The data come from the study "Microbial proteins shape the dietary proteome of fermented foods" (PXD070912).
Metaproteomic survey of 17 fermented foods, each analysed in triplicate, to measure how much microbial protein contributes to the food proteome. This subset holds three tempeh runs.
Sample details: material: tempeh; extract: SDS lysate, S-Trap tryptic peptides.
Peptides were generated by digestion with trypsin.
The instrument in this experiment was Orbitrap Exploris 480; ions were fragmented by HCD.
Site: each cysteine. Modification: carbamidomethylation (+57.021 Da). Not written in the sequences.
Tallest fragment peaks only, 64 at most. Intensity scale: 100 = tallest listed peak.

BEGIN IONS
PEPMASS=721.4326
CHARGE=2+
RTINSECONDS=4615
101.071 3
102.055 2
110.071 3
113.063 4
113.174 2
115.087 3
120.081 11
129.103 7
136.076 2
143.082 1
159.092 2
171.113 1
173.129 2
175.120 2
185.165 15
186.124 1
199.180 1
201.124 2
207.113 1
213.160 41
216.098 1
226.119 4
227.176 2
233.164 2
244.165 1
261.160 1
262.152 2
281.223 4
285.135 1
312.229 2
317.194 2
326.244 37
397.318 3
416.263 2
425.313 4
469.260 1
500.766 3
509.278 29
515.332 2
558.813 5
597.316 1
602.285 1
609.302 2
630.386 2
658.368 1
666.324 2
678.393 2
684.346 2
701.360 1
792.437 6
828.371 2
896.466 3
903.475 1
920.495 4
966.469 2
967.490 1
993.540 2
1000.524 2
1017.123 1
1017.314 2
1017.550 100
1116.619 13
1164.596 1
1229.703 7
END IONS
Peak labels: nothing assigned
Rank 1: not identified
Observed mass: 1440.851 Da